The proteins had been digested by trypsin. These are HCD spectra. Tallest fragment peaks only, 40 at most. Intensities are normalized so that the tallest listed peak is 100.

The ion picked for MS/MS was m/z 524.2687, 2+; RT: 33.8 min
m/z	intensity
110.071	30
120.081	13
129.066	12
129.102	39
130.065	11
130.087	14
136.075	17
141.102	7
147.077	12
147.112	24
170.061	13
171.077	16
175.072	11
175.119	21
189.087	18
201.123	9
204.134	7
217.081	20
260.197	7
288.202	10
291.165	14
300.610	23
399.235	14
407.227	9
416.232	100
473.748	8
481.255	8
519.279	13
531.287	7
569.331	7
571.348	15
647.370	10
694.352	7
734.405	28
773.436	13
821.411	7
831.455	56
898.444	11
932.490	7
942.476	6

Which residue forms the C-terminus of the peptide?
K = lysine.

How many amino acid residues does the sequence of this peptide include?
10 residues in total.

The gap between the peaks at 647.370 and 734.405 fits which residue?
Observed 87.035, residue mass 87.032, matched to serine (S).

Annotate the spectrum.
y8 2+ 416.232; y8 831.455; y1-H2O 129.102; y7 734.405; y1 147.112; b2 217.081; a2 189.087; y1-NH3 130.087; y3 291.165; y5 519.279; y6 647.370; y8-H2O 2+ 407.227; y9 2+ 473.748; y2 204.134

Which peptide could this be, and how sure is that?
TDPSKLDSGK
Confidence: 99%

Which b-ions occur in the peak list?
b2.